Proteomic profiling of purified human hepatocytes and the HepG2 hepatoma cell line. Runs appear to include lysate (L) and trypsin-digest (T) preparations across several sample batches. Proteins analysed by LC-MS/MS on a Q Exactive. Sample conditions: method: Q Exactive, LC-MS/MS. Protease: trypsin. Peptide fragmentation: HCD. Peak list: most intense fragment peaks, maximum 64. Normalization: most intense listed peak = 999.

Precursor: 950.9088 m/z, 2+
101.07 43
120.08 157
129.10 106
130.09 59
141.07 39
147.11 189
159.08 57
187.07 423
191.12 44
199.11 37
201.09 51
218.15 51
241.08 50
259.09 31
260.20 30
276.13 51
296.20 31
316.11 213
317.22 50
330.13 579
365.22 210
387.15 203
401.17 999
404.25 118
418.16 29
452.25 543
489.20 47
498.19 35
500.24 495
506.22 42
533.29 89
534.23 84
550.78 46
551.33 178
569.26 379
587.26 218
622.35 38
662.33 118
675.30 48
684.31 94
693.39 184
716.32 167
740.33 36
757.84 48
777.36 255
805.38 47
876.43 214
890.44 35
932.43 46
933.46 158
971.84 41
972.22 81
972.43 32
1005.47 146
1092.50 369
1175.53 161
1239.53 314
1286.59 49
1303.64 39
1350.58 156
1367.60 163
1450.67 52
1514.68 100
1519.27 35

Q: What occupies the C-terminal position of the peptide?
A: K (lysine).

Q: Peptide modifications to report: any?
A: Yes: oxidation on M7.

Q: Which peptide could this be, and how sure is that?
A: GEEAFQM[Oxidation]SEVDEESGLK
Reliability: 0.99

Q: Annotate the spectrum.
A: 101.07 imm. Q; 120.08 imm. F; 129.10 y1-18; 130.09 y1-17; 147.11 y1; 159.08 a2; 187.07 b2; 201.09 int EA; 241.08 int EE-18; 259.09 int EE; 260.20 y2; 276.13 int FQ; 316.11 b3; 317.22 y3; 330.13 int EEA; 387.15 b4; 404.25 y4; 533.29 y5; 534.23 b5; 662.33 y6; 675.30 y12-18^2; 684.31 y12^2; 757.84 y13^2; 777.36 y7; 876.43 y8; 1005.47 y9; 1092.50 y10; 1239.53 y11; 1350.58 y12-17; 1367.60 y12; 1450.67 y13-64; 1514.68 y13

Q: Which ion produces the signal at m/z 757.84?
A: m/z 757.84 is due to y13^2, that is, the last 13 residues (FQMSEVDEESGLK), charge 2+.

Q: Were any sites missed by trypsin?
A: Zero.